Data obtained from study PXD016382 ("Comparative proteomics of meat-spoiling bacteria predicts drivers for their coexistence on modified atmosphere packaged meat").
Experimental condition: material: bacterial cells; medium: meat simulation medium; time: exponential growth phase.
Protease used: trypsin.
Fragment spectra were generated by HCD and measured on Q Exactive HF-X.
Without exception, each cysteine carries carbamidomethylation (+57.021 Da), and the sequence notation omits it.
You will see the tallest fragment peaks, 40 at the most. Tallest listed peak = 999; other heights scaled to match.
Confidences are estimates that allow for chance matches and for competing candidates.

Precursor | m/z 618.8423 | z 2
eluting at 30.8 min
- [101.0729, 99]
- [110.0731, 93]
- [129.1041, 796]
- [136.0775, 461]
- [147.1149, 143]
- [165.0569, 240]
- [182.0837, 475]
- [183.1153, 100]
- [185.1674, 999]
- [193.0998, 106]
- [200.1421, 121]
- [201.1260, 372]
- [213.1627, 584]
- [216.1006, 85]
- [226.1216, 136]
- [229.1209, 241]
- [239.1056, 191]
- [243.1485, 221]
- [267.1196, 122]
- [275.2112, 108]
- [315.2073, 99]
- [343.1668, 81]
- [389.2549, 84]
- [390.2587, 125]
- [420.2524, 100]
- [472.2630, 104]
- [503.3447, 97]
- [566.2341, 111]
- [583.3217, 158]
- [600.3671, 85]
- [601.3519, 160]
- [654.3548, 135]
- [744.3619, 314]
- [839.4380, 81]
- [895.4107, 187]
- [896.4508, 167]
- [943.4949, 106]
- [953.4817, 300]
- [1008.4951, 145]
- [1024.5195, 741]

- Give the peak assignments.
  147.1149 = y1 +K; 420.2524 = y4 +TTA; 839.4380 = y9; 896.4508 = y10 +G; 953.4817 = y11 +G; 1024.5195 = y12 +A; 213.1627 = b2 +LV; 583.3217 = b8; 129.1041 = y1-H2O; 200.1421 = y2-H2O; 201.1260 = y2-NH3; 185.1674 = a2; 136.0775 = immonium Y

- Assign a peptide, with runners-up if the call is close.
  #1 LVAGGGGAAYTTAK (prob. 0.99)

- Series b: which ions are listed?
  b2 and b8.

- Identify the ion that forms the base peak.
  The peak at m/z 185.1674 belongs to a2, i.e. the first 2 residues (LV), charge 1+, minus CO.